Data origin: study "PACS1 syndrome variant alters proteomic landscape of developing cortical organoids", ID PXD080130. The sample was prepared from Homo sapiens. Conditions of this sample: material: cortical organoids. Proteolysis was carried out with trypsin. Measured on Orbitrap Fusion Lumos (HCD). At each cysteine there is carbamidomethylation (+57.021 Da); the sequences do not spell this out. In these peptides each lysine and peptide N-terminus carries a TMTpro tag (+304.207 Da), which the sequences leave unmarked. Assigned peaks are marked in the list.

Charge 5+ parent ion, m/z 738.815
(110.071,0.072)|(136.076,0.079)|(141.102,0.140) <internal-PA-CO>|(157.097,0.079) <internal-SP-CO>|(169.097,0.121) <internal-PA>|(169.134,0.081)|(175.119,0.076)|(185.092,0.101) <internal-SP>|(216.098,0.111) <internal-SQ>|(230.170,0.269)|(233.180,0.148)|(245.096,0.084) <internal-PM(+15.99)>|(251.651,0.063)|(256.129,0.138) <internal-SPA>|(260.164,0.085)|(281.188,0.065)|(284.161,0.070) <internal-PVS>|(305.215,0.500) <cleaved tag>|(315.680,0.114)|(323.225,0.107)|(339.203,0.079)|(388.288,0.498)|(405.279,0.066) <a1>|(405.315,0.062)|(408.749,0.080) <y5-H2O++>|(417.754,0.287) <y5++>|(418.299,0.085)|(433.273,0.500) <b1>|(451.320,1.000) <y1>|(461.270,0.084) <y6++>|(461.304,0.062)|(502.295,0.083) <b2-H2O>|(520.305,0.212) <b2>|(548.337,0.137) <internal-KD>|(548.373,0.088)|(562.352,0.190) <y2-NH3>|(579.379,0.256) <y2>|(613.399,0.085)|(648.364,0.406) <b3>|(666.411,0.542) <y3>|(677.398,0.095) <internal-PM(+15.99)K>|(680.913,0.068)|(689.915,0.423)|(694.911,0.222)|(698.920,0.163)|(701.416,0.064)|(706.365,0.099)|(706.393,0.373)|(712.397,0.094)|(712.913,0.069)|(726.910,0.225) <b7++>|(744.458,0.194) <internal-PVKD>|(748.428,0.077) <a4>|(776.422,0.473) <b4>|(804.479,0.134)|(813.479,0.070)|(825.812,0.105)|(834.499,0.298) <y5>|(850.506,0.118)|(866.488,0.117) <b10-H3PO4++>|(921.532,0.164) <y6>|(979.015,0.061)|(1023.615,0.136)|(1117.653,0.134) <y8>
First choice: QSQQPM(+15.99)KPIS(+79.97)PVKDPVSPASQK (secure)
Modifications: oxidation on M6 and phosphorylation on S10 | Molecular formula: C135[13C]28H274N33[15N]8O49PS | Bond coverage: 11 of 21 | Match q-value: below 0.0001 | Protein: TP53-binding protein 1 (TP53BP1, Q12888) | Precursor neutral mass: 3689.039 Da | Residues the ladder does not order: P5-K7, P8-D14, P15-V16, P18-A19